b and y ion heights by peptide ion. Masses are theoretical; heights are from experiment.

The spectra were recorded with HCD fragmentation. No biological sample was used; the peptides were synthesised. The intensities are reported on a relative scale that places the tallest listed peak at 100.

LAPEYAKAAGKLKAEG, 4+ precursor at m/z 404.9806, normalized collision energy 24
185.128	8 <b(2)>
205.082	1 <y(2)>
259.153	1 <y(5)++>
276.119	1 <y(3)>
323.200	1 <y(6)++>
351.711	1 <y(7)++>
387.229	1 <y(8)++>
402.900	1 <y(12)+++>
404.214	1 <y(4)>
405.236	4 <b(12)+++>
422.748	1 <y(9)++>
445.914	1 <y(13)+++>
478.265	100 <y(14)+++>
486.795	1 <y(10)++>
501.944	13 <y(15)+++>
517.298	1 <y(5)>
522.314	1 <y(11)++>
550.809	1 <b(11)++>
603.846	7 <y(12)++>
645.393	1 <y(6)>
668.367	6 <y(13)++>
702.414	1 <y(7)>
716.893	1 <y(14)++>
773.452	1 <y(8)>
844.489	1 <y(9)>

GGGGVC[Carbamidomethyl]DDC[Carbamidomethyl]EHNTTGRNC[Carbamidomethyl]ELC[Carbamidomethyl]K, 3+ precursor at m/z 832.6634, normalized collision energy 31
147.113	4 <y(1)>
172.072	4 <b(3)>
229.093	23 <b(4)>
307.143	11 <y(2)>
328.162	12 <b(5)>
420.228	6 <y(3)>
569.261	4 <y(9)++>
676.806	6 <y(11)++>
745.335	15 <y(12)++>
809.857	6 <y(13)++>
823.344	5 <y(6)>
889.872	16 <y(14)++>
947.385	21 <y(15)++>
1004.899	37 <y(16)++>
1038.881	6 <b(19)++>
1084.914	100 <y(17)++>
1095.423	4 <b(20)++>
1134.448	12 <y(18)++>
1175.439	4 <b(21)++>
1352.604	5 <y(11)>

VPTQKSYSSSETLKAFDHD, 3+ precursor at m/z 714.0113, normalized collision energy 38
134.045	31 <y(1)>
197.128	57 <b(2)>
271.104	100 <y(2)>
366.669	20 <y(6)++>
386.131	37 <y(3)>
533.199	31 <y(4)>
604.236	70 <y(5)>
704.851	18 <b(13)++>
732.331	63 <y(6)>
750.336	13 <y(13)++>
845.415	18 <y(7)>
857.900	14 <y(15)++>
946.463	23 <y(8)>
1075.505	10 <y(9)>
1249.570	13 <y(11)>

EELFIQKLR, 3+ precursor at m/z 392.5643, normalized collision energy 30
175.119	14 <y(1)>
208.653	2 <y(3)++>
259.092	3 <b(2)>
272.682	7 <y(4)++>
288.203	16 <y(2)>
329.224	37 <y(5)++>
402.758	58 <y(6)++>
416.298	43 <y(3)>
459.300	16 <y(7)++>
523.821	1 <y(8)++>
544.357	100 <y(4)>
657.441	48 <y(5)>
804.509	12 <y(6)>

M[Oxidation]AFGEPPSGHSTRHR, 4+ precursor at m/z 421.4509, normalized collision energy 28
175.119	11 <y(1)>
219.080	9 <b(2)>
328.683	1 <y(5)++>
345.513	7 <y(9)+++>
366.148	8 <b(3)>
377.864	51 <y(10)+++>
397.212	3 <y(6)++>
420.878	7 <y(11)+++>
423.170	3 <b(4)>
425.723	10 <y(7)++>
469.239	43 <y(8)++>
488.908	2 <y(13)+++>
517.766	100 <y(9)++>
552.212	11 <b(5)>
566.292	37 <y(10)++>
630.813	3 <y(11)++>
649.265	2 <b(6)>
659.324	10 <y(12)++>

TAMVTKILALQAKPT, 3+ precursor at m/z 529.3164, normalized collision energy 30
120.066	12 <y(1)>
173.092	72 <b(2)>
217.118	100 <y(2)>
272.658	2 <y(5)++>
304.133	17 <b(3)>
316.675	1 <b(6)++>
329.200	8 <y(6)++>
345.213	14 <y(3)>
364.719	1 <y(7)++>
373.217	1 <b(7)++>
403.201	7 <b(4)>
416.250	22 <y(4)>
429.760	1 <b(8)++>
465.278	2 <b(9)++>
504.249	4 <b(5)>
541.850	10 <y(10)++>
544.309	27 <y(5)>
592.374	23 <y(11)++>
632.344	6 <b(6)>
641.908	20 <y(12)++>
657.393	15 <y(6)>
707.429	42 <y(13)++>
728.430	19 <y(7)>
733.942	1 <b(14)++>
742.947	7 <y(14)++>
745.428	14 <b(7)>
841.514	17 <y(8)>
858.512	6 <b(8)>
929.549	10 <b(9)>
954.598	10 <y(9)>
1042.633	2 <b(10)>
1082.693	2 <y(10)>
1183.741	3 <y(11)>

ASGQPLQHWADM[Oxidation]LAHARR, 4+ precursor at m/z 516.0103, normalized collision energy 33
159.076	28 <b(2)>
175.119	24 <y(1)>
344.156	6 <b(4)>
435.740	12 <y(7)++>
460.563	6 <y(11)+++>
493.253	6 <y(8)++>
503.249	5 <b(9)++>
503.249	5 <y(12)+++>
528.772	12 <y(9)++>
540.944	9 <y(13)+++>
573.295	100 <y(14)+++>
621.812	23 <y(10)++>
629.641	6 <b(17)+++>
634.988	7 <y(16)+++>
663.999	7 <y(17)+++>
682.352	4 <b(7)>
690.341	34 <y(11)++>
754.370	21 <y(12)++>
810.912	14 <y(13)++>
859.439	48 <y(14)++>
870.473	5 <y(7)>

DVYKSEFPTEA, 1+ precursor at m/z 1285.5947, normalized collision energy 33
215.103	54 <b(2)>
219.098	7 <y(2)>
320.145	12 <y(3)>
378.166	47 <b(3)>
417.198	100 <y(4)>
506.261	23 <b(4)>
564.266	61 <y(5)>
593.293	68 <b(5)>
722.336	92 <b(6)>
869.404	70 <b(7)>
908.436	23 <y(8)>
966.457	3 <b(8)>
1067.504	3 <b(9)>
1071.499	7 <y(9)>
1196.547	7 <b(10)>